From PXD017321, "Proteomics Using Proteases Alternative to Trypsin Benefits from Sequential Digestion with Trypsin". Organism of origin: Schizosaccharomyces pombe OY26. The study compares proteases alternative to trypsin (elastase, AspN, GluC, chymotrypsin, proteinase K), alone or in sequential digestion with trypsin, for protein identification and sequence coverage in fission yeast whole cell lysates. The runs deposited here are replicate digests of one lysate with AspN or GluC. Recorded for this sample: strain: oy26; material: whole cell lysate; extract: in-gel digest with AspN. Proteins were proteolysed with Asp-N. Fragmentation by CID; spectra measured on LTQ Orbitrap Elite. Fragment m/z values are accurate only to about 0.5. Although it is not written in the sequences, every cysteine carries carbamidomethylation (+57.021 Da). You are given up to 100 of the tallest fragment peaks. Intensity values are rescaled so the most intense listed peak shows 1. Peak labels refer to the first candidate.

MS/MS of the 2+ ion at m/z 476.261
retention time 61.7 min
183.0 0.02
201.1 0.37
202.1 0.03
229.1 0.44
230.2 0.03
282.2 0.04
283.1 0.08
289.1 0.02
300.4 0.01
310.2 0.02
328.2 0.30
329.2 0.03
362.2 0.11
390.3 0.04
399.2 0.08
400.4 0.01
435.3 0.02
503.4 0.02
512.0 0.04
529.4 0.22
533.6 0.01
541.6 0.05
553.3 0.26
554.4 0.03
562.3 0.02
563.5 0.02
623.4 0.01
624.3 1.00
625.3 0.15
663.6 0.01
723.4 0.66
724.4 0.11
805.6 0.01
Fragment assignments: 390.3 -> y4; 553.3 -> y5; 624.3 -> y6; 723.4 -> y7; 362.2 -> y7 2+; 229.1 -> b2; 328.2 -> b3; 399.2 -> b4; 562.3 -> b5; 310.2 -> b3-H2O; 201.1 -> a2; 400.4 -> b4 isotope; 554.4 -> y5 isotope; 625.3 -> y6 isotope; 724.4 -> y7 isotope
Peptide call: DLVAYTAAK
Reliability: 99%
Elemental formula: C43H70N10O14; Explained intensity: 84%; Backbone bonds with an ion: 4 of 8; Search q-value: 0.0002; Protein match: Glyceraldehyde-3-phosphate dehydrogenase 1 (tdh1, P78958)